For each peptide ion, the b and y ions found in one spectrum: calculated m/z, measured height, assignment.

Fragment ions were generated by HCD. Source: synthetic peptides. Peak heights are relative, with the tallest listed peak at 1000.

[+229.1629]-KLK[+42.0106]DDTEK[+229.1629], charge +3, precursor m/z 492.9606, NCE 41
321.231 = 150 b3++
376.276 = 1000 y1
471.349 = 700 b2
505.318 = 540 y2
606.366 = 350 y3
641.455 = 100 b3
721.393 = 170 y4
756.482 = 100 b4
836.420 = 240 y5
871.509 = 50 b5

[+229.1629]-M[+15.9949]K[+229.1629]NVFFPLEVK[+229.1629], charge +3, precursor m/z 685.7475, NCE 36
376.276 = 290 y1
377.206 = 20 b1
407.765 = 150 y5++
424.757 = 80 b3++
474.291 = 210 b4++
475.344 = 310 y2
481.300 = 40 y6++
547.825 = 390 b5++
604.387 = 360 y3
621.359 = 310 b6++
669.886 = 20 b7++
717.471 = 250 y4
726.428 = 40 b8++
790.949 = 40 b9++
814.524 = 1000 y5
840.018 = 70 y10++
848.506 = 20 b3
947.575 = 20 b4
961.592 = 240 y6
1094.643 = 50 b5
1108.660 = 120 y7
1207.729 = 20 y8
1241.712 = 50 b6
1321.772 = 20 y9
1679.959 = 20 b10

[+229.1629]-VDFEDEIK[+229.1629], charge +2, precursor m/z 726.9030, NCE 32
329.239 = 490 b1
376.276 = 680 y1
444.266 = 1000 b2
489.360 = 420 y2
591.334 = 170 b3
618.402 = 780 y3
720.377 = 300 b4
733.429 = 300 y4
835.404 = 890 b5
862.472 = 190 y5
964.446 = 560 b6
1009.540 = 620 y6
1077.530 = 330 b7
1124.567 = 540 y7

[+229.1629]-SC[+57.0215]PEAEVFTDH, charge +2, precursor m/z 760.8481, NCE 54
156.077 = 1000 y1
271.104 = 140 y2
317.202 = 330 b1
372.151 = 20 y3
477.233 = 610 b2
574.286 = 20 b3
703.328 = 430 b4
774.365 = 130 b5
903.408 = 70 b6

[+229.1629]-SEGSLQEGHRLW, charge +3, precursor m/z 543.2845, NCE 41
205.097 = 40 y1
306.174 = 30 y4++
317.202 = 70 b1
318.181 = 10 y2
334.685 = 360 y5++
446.245 = 190 b2
474.282 = 90 y3
503.266 = 410 b3
590.298 = 1000 b4
611.341 = 110 y4
655.836 = 10 b10++
668.363 = 350 y5
703.382 = 180 b5
797.405 = 240 y6
831.441 = 60 b6
925.464 = 110 y7
960.484 = 10 b7

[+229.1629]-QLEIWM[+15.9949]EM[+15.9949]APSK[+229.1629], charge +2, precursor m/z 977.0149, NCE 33
358.229 = 530 b1
376.276 = 240 y1
463.308 = 40 y2
471.313 = 270 b2
560.361 = 1000 y3
600.355 = 800 b3
631.398 = 300 y4
713.440 = 620 b4
778.433 = 80 y5
899.519 = 280 b5
907.476 = 80 y6
1046.554 = 60 b6
1054.511 = 30 y7
1175.597 = 60 b7
1240.590 = 60 y8
1322.632 = 20 b8
1393.669 = 30 b9
1482.717 = 20 y10

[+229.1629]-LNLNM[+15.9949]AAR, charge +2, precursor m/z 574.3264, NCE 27
175.119 = 1000 y1
246.156 = 70 y2
317.193 = 110 y3
343.254 = 600 b1
457.297 = 180 b2
570.381 = 330 b3
684.424 = 210 b4
691.356 = 90 y6
805.398 = 390 y7
831.460 = 220 b5
902.497 = 230 b6
973.534 = 370 b7

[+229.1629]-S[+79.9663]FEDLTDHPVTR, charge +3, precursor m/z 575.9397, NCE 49
175.119 = 890 y1
236.648 = 40 y4++
276.167 = 200 y2
305.177 = 30 y5++
375.235 = 200 y3
397.169 = 140 b1
472.288 = 1000 y4
609.347 = 320 y5
673.280 = 70 b3
724.374 = 30 y6
788.307 = 120 b4
825.421 = 40 y7

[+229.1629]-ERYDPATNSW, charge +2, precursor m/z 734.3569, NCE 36
205.097 = 183 y1
292.129 = 207 y2
359.213 = 61 b1
445.732 = 49 b5++
481.251 = 73 b6++
515.314 = 73 b2
531.775 = 61 b7++
588.796 = 207 b8++
632.312 = 110 b9++
675.310 = 122 y6
678.377 = 37 b3
793.404 = 1000 b4
890.457 = 24 b5
961.494 = 85 b6
1062.542 = 49 b7
1109.501 = 12 y9
1176.585 = 73 b8
1263.617 = 24 b9

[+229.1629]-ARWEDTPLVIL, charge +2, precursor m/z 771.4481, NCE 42
132.102 = 28 y1
245.186 = 125 y2
301.207 = 28 b1
444.232 = 1000 b5++
457.308 = 83 b2
494.756 = 333 b6++
543.282 = 625 b7++
599.825 = 833 b8++
649.359 = 125 b9++
772.430 = 56 b4
887.457 = 514 b5
988.505 = 139 b6
1085.558 = 28 b7
1198.642 = 222 b8
1297.710 = 42 b9

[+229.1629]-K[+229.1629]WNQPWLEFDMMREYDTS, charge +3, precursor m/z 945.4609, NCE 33
207.098 = 44 y2
294.218 = 44 b1++
387.257 = 44 b2++
444.279 = 311 b3++
508.308 = 1000 b4++
556.834 = 133 b5++
587.428 = 67 b1
649.874 = 467 b6++
706.416 = 267 b7++
770.937 = 378 b8++
773.507 = 44 b2
887.550 = 111 b3
901.372 = 44 y7
901.985 = 244 b10++
967.505 = 89 b11++
1015.609 = 222 b4
1032.412 = 244 y8
1147.439 = 89 y9
1294.508 = 133 y10
1423.550 = 156 y11
1536.635 = 111 y12
1819.767 = 44 y14

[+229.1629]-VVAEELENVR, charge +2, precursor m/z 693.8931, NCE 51
175.119 = 940 y1
274.187 = 160 y2
329.239 = 1000 b1
388.230 = 190 y3
428.307 = 620 b2
499.344 = 540 b3
517.273 = 30 y4
628.387 = 590 b4
630.357 = 70 y5
757.429 = 350 b5
759.400 = 40 y6
870.513 = 20 b6
959.479 = 10 y8